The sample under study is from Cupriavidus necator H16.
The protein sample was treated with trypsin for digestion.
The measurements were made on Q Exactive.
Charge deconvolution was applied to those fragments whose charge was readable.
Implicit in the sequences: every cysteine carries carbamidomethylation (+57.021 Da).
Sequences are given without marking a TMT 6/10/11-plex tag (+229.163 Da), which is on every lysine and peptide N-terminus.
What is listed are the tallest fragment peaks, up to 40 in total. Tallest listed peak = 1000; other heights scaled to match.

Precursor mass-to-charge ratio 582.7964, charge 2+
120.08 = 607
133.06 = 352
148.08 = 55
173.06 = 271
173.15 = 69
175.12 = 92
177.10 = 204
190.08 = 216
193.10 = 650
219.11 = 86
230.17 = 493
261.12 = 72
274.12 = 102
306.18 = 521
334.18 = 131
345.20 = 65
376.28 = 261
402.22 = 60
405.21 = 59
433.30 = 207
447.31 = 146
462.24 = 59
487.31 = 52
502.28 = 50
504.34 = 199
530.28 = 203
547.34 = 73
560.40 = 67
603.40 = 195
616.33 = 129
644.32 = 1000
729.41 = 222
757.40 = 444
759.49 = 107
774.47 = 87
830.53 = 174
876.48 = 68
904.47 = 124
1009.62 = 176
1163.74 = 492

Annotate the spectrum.
y_1 +N (133.06), y_2 +G (190.08), y_3 +A (261.12), b_1 +D (345.20), b_2 +G (402.22), b_3 +Q (530.28), b_4 +N (644.32), b_5 +L (757.40), b_6 +F (904.47), y_2-NH3 (173.06), a_3 (502.28), a_4 (616.33), a_5 (729.41), a_6 (876.48), int. FA (219.11), immonium F (120.08), cleaved tag (230.17)

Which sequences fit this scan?
DGQNLFAGN (confidence 99%)

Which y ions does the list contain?
y1, y2 and y3.

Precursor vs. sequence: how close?
Expected m/z 582.7960; deviation +0.7 ppm.

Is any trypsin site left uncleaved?
Zero missed sites.